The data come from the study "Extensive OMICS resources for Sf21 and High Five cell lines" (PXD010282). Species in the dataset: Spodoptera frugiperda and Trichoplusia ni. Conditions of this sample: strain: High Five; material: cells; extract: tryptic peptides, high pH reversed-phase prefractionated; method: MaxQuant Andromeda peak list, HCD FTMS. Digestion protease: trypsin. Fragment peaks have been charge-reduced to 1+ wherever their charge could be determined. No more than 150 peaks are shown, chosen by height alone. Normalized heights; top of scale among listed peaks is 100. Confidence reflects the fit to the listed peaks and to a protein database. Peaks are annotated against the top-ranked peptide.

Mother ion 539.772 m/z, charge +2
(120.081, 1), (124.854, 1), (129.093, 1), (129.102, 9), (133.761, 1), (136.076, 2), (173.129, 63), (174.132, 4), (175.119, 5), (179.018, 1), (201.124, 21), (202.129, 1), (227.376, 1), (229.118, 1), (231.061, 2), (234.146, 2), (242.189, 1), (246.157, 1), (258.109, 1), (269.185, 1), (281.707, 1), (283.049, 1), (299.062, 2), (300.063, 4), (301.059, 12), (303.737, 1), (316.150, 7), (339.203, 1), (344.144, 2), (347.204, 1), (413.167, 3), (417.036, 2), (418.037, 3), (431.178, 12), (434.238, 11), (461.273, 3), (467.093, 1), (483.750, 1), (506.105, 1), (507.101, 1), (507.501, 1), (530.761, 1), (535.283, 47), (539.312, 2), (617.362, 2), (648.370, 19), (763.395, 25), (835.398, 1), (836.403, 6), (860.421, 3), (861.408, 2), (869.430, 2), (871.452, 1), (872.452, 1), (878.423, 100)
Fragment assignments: {"175.119": "y1", "246.157": "y2", "347.204": "y3", "434.238": "y4", "535.283": "y5", "648.370": "y6", "763.395": "y7", "878.423": "y8", "201.124": "b2", "316.150": "b3", "431.178": "b4", "413.167": "b4-H2O", "173.129": "a2", "229.118": "int(LD)", "231.061": "int(DD)", "344.144": "int(LDD)", "174.132": "a2 13C", "202.129": "b2 13C"}
Proposed peptides:
1. SLDDITSTAR	99%
Calculated monoisotopic mass: 1077.5302 Da | Backbone bonds with an ion: 8 of 9 | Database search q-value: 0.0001 | Observed mass: 1077.529 Da